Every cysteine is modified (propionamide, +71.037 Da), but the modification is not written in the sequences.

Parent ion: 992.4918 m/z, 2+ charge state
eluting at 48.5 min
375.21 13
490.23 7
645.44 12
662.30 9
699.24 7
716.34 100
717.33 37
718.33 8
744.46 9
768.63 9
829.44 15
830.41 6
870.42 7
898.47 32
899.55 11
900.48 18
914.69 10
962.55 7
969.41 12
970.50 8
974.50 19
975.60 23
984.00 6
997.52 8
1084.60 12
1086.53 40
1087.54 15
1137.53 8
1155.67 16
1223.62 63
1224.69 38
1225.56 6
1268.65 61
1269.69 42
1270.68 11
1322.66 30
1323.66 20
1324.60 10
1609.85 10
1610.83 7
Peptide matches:
- GVYENVVHVSAIPEDAER 0.99
Mods: none
Precursor error: -0.4 ppm
Matched intensity: 86%
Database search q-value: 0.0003
Neutral mass: 1982.969 Da
Order not fixed by the main ion series: G1-V2, Y3-E4, N5-V6, P13-E14, A16-R18
Marked peaks: y6 = 716.34, y11 = 1223.62, b12 = 1268.65, b12 isotope = 1269.69, y10 = 1086.53, y11 isotope = 1224.69, y6 isotope = 717.33, b8 = 898.47, y12 = 1322.66, y12 isotope = 1323.66, y8 = 900.48, b11 = 1155.67, y7 = 829.44, y10 isotope = 1087.54, y3 = 375.21, b10 = 1084.60, b6-NH3 = 645.44, b8 isotope = 899.55, b15 = 1609.85, y16^2+ = 914.69, y14^2+ = 768.63, b6 = 662.30, b7-NH3 = 744.46, b11-H2O = 1137.53, b9 = 997.52, y4 = 490.23, b15 isotope = 1610.83, y6-NH3 = 699.24, a8 = 870.42, y7 isotope = 830.41

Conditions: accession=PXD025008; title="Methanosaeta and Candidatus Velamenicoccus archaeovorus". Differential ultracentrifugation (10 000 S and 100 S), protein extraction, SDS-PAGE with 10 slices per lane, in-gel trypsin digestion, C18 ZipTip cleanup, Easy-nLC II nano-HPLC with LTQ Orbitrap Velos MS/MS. Sample details: run type: fraction series; organism: Methanosaeta and Candidatus Velamenicoccus archaeovorus (enrichment culture); material: cells; medium: methanogenic medium with limonene as carbon source; extract: 10 000 S pellet (10kS cells); fraction: gel slice 10. Protease for the digest: trypsin. The mass spectrometer used was LTQ Orbitrap Velos, with CID as the fragmentation method. Fragments were measured at unit resolution, so match them within 0.5 m/z.